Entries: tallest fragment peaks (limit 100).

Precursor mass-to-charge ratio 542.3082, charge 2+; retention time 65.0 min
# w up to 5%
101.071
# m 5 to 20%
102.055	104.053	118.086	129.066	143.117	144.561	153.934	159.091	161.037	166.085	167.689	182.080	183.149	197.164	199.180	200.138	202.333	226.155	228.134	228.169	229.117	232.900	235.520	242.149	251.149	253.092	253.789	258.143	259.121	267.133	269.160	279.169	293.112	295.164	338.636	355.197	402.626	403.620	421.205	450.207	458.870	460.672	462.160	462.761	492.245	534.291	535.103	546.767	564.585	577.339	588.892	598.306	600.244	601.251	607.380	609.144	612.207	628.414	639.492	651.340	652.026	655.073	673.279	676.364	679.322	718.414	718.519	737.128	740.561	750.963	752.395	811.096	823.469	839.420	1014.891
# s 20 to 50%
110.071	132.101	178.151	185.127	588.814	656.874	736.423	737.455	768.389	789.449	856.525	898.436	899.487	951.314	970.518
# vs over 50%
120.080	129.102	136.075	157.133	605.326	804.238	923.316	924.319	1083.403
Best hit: LAYEKIAYL [very strong, 99%]
Explained intensity: 27%
Bond coverage: 8 of 8
Protein: Anoctamin-3 (ANO3, Q9BYT9)
Location: 612-620
Measured neutral mass: 1082.602 Da
Fragment ions: 136.075 is imm. Y; 605.326 is b5+; 157.133 is a2+; 132.101 is y1+; 899.487 is y7+; 789.449 is b7+; 185.127 is b2+; 736.423 is y6+; 970.518 is y8+; 607.380 is y5+; 718.414 is b6+; 534.291 is internal-YEKI; 295.164 is y2+; 492.245 is internal-AYEK; 421.205 is internal-YEK; 102.055 is imm. E

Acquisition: Take into account that no protease digestion was applied to these peptides. Instrument for these spectra: Orbitrap Fusion Lumos.